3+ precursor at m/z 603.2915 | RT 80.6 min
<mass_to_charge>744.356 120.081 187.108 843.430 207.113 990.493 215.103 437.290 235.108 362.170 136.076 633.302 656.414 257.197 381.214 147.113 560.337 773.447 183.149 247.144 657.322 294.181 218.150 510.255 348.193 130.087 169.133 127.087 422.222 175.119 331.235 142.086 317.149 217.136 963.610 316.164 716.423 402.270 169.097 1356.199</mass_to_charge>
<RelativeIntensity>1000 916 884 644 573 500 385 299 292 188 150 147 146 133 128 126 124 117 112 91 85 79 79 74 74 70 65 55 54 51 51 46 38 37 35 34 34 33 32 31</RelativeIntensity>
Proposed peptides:
1. SFLMDFM[Oxidation]M[Oxidation]GGVSAAIAK (toss-up)
2. SFLM[Oxidation]DFMM[Oxidation]GGVSAAIAK (long shot)
3. SFLM[Oxidation]DFM[Oxidation]MGGVSAAIAK (long shot)
Source protein: ADP/ATP translocase (Ant2, O62526)
Taxon: Drosophila melanogaster
Precursor neutral mass: 1806.853 Da
Ion assignments (top candidate): 120.081 [immonium F]; 130.087 [y1-NH3]; 147.113 [y1]; 207.113 [a2]; 218.150 [y2]; 235.108 [b2]; 331.235 [y3]; 348.193 [b3]; 402.270 [y4]; 560.337 [y6]; 716.423 [y8]; 773.447 [y9]
Likely interfering peptide: DVFVSFESFK (2+), giving 215.103 [b2]; 294.181 [y2]; 362.170 [b3]; 381.214 [y3]; 510.255 [y4]; 657.322 [y5]; 744.356 [y6]; 843.430 [y7]; 990.493 [y8]

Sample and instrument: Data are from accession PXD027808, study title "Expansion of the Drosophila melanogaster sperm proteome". In terms of species, the sample is from Drosophila melanogaster. Sample details: strain: w1118; material: sperm from seminal vesicles; time: 7 days old; medium: cornmeal medium. The proteins were cleaved with trypsin. The data come from Q Exactive.